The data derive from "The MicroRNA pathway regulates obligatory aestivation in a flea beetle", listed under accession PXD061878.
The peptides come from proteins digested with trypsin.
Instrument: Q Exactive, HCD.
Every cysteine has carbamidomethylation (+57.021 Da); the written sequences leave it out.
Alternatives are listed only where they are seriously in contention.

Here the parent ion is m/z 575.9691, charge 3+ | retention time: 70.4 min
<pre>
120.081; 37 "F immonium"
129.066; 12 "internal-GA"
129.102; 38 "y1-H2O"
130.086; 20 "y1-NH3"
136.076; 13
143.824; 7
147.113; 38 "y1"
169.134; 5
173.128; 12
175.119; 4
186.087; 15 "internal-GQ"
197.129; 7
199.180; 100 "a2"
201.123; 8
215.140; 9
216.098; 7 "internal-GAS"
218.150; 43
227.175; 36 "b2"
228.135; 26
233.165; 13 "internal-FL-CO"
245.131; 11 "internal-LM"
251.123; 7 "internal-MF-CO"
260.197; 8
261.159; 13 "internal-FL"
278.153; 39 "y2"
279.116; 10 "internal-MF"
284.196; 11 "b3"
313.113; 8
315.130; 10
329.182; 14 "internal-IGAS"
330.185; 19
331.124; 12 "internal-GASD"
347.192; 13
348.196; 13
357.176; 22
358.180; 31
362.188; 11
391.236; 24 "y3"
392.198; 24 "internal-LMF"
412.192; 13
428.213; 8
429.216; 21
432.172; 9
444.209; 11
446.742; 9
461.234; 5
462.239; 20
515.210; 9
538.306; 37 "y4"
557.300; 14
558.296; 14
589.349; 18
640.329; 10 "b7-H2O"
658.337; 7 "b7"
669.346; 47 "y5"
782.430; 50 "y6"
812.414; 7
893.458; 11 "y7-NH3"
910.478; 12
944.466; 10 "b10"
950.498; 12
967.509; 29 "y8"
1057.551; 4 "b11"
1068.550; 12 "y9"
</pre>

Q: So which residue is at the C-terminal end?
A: K, that is, lysine.

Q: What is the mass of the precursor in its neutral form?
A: The expression (m/z − 1.00728) × 3 evaluates to 1724.885 Da.

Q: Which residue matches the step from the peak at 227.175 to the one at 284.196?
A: Taking the difference yields 57.021, in agreement with glycine (G), residue mass 57.021.

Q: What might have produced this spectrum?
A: IIGASDTTGQLMFLMK - confident, 99%